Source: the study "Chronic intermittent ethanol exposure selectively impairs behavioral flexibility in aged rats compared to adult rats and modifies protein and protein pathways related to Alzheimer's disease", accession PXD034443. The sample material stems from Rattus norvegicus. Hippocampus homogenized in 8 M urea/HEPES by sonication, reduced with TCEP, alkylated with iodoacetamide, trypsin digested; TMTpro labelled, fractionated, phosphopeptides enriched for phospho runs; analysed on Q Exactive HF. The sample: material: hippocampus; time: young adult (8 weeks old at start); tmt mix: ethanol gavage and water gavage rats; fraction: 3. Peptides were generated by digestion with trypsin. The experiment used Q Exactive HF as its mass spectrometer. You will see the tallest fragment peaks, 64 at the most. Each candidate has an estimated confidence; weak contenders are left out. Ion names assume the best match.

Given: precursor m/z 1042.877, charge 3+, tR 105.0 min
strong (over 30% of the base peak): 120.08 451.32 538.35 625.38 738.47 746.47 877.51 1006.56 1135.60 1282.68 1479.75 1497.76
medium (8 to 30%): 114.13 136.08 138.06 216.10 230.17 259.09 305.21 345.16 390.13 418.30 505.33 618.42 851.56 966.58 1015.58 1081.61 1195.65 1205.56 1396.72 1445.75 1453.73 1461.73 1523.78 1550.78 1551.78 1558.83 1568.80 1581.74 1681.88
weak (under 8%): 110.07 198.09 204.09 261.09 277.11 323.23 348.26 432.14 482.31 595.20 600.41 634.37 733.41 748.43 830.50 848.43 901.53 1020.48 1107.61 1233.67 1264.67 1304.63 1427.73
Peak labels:
451.32	y1
538.35	y2
625.38	y3
738.47	y4
851.56	y5
966.58	y6
1081.61	y7
1195.65	y8
1445.75	y10
1558.83	y11
418.30	b1
505.33	b2
618.42	b3
746.47	b4
877.51	b5
1006.56	b6
1135.60	b7
1282.68	b8
1396.72	b9
1497.76	b10
1568.80	b11
1681.88	b12
1427.73	y10-H2O
600.41	b3-H2O
1264.67	b8-H2O
1479.75	b10-H2O
1550.78	b11-H2O
1551.78	b11-NH3
1107.61	a7
198.09	int(NT-H2O)
216.10	int(NT)
259.09	int(EE)
261.09	int(ME)
390.13	int(MEE)
432.14	int(SNDD)
120.08	Imm-F
136.08	Imm-Y
305.21	intact tag
Sequences that fit:
1) [TMTpro]-ISLQMEEFNTAIYSNDDLLSSK[TMTpro], almost certain
Molecular formula: C125[13C]14H222N28[15N]4O46S; Theoretical neutral mass: 3125.6088 Da; Intensity explained: 84%; Backbone bonds with an ion: 20 of 21; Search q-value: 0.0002; Protein match: Reticulon-4 (Rtn4, Q9JK11); Position in protein: 802-823; Precursor neutral mass: 3125.609 Da; Order taken from the database: Y13-S14